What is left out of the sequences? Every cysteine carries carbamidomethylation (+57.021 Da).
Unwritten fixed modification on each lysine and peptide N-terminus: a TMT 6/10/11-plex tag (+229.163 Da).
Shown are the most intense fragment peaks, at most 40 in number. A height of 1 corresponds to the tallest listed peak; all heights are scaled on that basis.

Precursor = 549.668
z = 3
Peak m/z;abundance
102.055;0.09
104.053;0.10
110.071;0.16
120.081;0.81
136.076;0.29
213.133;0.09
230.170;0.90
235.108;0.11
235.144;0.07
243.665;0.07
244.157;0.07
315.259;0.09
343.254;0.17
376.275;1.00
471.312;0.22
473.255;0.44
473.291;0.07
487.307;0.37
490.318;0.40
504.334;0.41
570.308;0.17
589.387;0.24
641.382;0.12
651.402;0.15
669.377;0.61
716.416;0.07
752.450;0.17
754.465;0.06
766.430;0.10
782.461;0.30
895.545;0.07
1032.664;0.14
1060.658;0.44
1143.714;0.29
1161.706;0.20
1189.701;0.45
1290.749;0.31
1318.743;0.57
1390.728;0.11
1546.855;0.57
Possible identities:
#1 AGDPVILYVNK (almost certain)
Elemental formula: C71[13C]8H129N15[15N]2O20
Calculated mass: 1645.9809 Da
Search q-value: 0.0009
Organism: Homo sapiens
Observed mass: 1645.982 Da
Fragment assignments: imm. Y 136.076, intact tag 230.170, y1 376.275, b3 473.255, y2-NH3 473.291, y2 490.318, b4 570.308, y3 589.387, a5 641.382, b5 669.377, y4 752.450, a6 754.465, b6 782.461, b7 895.545, y7-NH3 1060.658

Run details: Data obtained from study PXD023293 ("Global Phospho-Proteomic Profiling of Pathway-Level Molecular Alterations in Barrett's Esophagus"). organism=Homo sapiens. Recorded for this sample: material: esophageal biopsy; multiplexed: Barrett's esophagus, paired adjacent normal and non-Barrett's control biopsies. Digest: trypsin. Spectra were acquired on Q Exactive HF-X. Charge deconvolution was applied to those fragments whose charge was readable.